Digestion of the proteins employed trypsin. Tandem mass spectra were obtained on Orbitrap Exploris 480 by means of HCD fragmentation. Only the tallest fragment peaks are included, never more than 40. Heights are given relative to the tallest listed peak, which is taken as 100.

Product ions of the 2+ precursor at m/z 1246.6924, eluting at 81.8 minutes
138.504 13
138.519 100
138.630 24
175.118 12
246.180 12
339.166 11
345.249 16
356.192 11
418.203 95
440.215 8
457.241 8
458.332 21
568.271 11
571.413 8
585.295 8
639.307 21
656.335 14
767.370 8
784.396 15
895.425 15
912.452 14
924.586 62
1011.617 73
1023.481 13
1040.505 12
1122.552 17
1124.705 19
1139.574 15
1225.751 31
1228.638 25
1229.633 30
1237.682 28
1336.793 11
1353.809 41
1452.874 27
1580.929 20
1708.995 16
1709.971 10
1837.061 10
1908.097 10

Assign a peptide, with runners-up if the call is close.
QVQTQAQQQVQTLSPQQILVVK [high]

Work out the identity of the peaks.
246.180 y2+ | 339.166 b3-NH3+ | 345.249 y3+ | 356.192 b3+ | 440.215 b4-NH3+ | 457.241 b4+ | 458.332 y4+ | 568.271 b5-NH3+ | 571.413 y5+ | 585.295 b5+ | 639.307 b6-NH3+ | 656.335 b6+ | 767.370 b7-NH3+ | 784.396 b7+ | 895.425 b8-NH3+ | 912.452 b8+ | 924.586 y8+ | 1011.617 y9+ | 1023.481 b9-NH3+ | 1040.505 b9+ | 1122.552 b10-NH3+ | 1124.705 y10+ | 1139.574 b10+ | 1225.751 y11+ | 1237.682 p-H2O++ | 1336.793 y12-NH3+ | 1353.809 y12+ | 1452.874 y13+ | 1580.929 y14+ | 1708.995 y15+ | 1837.061 y16+ | 1908.097 y17+

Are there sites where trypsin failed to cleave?
There are none.

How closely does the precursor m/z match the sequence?
Since the calculated m/z is 1246.6952, the error works out to -2.2 ppm.